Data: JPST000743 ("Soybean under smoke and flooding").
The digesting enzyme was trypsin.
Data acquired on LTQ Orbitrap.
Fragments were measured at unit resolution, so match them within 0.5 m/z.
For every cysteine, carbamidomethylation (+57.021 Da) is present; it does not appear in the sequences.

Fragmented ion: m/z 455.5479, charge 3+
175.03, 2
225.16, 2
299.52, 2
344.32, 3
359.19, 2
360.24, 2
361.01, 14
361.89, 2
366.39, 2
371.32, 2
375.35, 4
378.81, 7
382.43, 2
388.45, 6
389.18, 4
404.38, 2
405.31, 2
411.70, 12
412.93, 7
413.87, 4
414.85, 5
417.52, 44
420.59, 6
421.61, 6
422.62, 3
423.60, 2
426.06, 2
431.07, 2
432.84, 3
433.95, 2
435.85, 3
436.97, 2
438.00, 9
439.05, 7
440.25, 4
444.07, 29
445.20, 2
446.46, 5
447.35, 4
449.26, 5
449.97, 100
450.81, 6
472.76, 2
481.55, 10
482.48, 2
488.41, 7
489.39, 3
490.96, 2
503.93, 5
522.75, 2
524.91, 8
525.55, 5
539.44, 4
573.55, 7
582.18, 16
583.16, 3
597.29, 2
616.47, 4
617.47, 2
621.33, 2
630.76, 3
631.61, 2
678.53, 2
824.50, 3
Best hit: DSNSHHAQEALR
Assignment confidence: very high
Also possible: none
Error: -0.7 ppm | Measured neutral mass: 1363.622 Da
Fragment ions: b7²⁺ (375.35), y11-NH3³⁺ or y11-H2O³⁺ (411.70), y11³⁺ (417.52), precursor-H2O³⁺ (449.97), y8²⁺ (481.55), y4 (488.41), y9²⁺ (524.91), y10²⁺ (582.18), y7 (824.50)